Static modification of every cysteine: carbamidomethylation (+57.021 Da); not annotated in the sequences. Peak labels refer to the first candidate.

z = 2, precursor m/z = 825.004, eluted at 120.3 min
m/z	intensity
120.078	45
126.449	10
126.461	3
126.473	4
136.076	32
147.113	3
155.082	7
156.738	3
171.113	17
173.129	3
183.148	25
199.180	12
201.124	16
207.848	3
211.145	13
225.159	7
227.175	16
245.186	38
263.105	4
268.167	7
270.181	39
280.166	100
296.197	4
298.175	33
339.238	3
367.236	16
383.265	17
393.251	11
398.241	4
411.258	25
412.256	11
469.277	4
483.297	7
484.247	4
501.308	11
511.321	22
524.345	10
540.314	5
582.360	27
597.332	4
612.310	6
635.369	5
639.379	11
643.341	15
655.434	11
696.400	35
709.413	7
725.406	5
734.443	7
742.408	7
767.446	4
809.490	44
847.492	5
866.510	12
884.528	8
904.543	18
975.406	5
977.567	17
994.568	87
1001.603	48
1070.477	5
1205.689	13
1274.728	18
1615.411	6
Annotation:
y2	245.186
y6	655.434
b2	171.113
b3	270.181
b4	383.265
b6	511.321
b7	582.360
b8	639.379
b9	696.400
b10	809.490
b11	866.510
b12	994.568
y2-H2O	227.175
internal-PLS-H2O	280.166
internal-PLS	298.175
internal-PLSL	411.258
internal-PLSLL	524.345
Call: VAVLGAAGGIGQPLSLLL (prob. 0.99)
Elemental formula: C76H133N19O21
Theoretical neutral mass: 1647.9923 Da
Backbone bonds with an ion: 11 of 17
Protein match: Malate dehydrogenase (SMACR_08400, A0A8S8ZBS2)
Precursor neutral mass: 1647.993 Da
Peptide ends: one end was not made by the enzyme
Order not shown by the fragments: V1-A2, G5-A6, P13-L16

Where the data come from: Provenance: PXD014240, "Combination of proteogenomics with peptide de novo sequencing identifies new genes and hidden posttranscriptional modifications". The sample material stems from Sordaria macrospora. Protein digestion was performed with trypsin.